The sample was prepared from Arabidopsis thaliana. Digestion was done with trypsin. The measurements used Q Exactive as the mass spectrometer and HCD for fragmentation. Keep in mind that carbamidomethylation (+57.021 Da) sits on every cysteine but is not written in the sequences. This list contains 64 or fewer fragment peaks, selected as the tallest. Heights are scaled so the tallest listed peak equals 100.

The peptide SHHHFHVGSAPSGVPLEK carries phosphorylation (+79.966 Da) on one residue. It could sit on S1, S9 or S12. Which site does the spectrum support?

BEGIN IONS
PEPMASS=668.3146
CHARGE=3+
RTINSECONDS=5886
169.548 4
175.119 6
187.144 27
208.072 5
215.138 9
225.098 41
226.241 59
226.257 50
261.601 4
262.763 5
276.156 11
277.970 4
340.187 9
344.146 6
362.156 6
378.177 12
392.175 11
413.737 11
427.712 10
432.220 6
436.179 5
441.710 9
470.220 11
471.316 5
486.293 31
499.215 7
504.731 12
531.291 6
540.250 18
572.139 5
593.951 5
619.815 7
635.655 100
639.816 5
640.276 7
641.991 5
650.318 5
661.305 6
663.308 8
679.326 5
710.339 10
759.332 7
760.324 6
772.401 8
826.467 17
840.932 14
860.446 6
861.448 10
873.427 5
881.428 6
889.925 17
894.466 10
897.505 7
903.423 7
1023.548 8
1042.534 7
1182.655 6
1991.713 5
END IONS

Modified at S9: SHHHFHVGS[+79.9663]APSGVPLEK. y8 2+ at 413.737, y8 at 826.467 and y9 at 897.505 will fit S9 but will not fit S12. b2 at 225.098, b8 2+ at 470.220 and y16 2+ at 889.925 will fit S9 but will not fit S1.

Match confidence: 99%
Interpreted peaks: b2 225.098 | y2 276.156 | int(PLE) 340.187 | b3-H2O 344.146 | b3 362.156 | b6 2+ 392.175 | y8 2+ 413.737 | b7 2+ 441.710 | b8 2+ 470.220 | y4 486.293 | b4 499.215 | b9-H3PO4 2+ 504.731 | b10-H3PO4 2+ 540.250 | p-H3PO4 3+ 635.655 | y13 2+ 679.326 | b14-H3PO4 2+ 710.339 | b14 2+ 759.332 | y15-H3PO4 2+ 772.401 | y8 826.467 | y16-H3PO4 2+ 840.932 | y16 2+ 889.925 | y9 897.505 | y11-H3PO4 1023.548